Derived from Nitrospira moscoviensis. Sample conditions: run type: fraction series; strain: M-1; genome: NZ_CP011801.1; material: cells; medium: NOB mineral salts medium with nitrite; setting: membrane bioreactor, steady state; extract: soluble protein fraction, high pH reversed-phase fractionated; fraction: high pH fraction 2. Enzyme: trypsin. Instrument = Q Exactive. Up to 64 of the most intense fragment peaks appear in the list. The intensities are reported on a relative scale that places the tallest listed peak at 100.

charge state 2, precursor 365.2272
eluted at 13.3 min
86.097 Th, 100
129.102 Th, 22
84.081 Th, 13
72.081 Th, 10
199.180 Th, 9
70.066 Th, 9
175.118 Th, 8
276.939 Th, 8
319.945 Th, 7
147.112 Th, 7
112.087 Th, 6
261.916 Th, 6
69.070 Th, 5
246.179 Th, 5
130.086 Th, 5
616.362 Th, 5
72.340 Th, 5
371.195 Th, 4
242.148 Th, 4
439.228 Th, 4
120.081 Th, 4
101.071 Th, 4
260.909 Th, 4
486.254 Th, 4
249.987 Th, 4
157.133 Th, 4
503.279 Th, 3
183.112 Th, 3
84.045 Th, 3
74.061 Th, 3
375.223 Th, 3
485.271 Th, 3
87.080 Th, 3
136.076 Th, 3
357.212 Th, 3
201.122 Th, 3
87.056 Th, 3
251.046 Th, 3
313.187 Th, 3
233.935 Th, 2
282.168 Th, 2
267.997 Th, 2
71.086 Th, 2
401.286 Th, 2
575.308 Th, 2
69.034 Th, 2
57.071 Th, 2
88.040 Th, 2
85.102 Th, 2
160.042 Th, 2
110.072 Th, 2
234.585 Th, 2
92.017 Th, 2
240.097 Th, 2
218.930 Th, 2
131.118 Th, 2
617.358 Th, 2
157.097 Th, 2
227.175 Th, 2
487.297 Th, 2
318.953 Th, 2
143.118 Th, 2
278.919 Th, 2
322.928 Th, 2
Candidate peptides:
1. LGAEIVK 0.55
2. ALGEIVK 0.35
Precursor neutral mass: 728.440 Da
Peaks accounted for for the leading candidate:
| m/z | ion |
|---|---|
| 86.097 | immonium L/I |
| 129.102 | y1-H2O+ |
| 84.081 | immonium K-NH3 |
| 72.081 | immonium V |
| 147.112 | y1+ |
| 246.179 | y2+ |
| 130.086 | y1-NH3+ |
| 616.362 | y6+ |
| 371.195 | b4+ |
| 242.148 | b3+ |
| 84.045 | immonium E-H2O |
| 143.118 | a2+ |